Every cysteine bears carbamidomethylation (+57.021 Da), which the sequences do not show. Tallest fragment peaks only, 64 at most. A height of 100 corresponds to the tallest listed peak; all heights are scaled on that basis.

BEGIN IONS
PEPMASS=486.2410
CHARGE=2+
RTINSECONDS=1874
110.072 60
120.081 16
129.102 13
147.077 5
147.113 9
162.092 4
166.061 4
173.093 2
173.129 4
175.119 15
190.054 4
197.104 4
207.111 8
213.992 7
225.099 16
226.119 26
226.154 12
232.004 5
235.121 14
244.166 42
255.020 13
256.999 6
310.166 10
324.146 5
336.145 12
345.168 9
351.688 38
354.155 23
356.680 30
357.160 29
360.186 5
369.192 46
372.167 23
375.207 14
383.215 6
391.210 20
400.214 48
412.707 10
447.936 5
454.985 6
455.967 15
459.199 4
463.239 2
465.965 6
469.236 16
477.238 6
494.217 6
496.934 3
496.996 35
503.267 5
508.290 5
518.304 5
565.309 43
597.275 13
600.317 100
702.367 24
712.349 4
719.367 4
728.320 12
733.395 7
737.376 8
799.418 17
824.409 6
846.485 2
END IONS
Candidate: FSHPQMPK 0.99
Source protein: T-complex protein 1 subunit epsilon (CCT5, P48643); Residues: 234-241; Residues whose order the peaks leave open: none
Peak annotations: 110.07 -> immonium H, 120.08 -> immonium F, 129.10 -> y1-H2O, 147.11 -> y1, 197.10 -> internal-SH-CO, 207.11 -> a2, 225.10 -> internal-SH, 226.12 -> internal-PQ, 226.15 -> y2-H2O, 235.12 -> internal-HP, 244.17 -> y2, 354.16 -> b3-H2O, 357.16 -> internal-PQM, 369.19 -> y6(2+), 372.17 -> b3, 375.21 -> y3, 412.71 -> y7(2+), 477.24 -> precursor-H2O(2+), 494.22 -> internal-HPQM, 503.27 -> y4, 597.28 -> b5, 600.32 -> y5, 728.32 -> b6, 737.38 -> y6, 824.41 -> y7

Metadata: Taxon: Homo sapiens. Peptides were fragmented with HCD.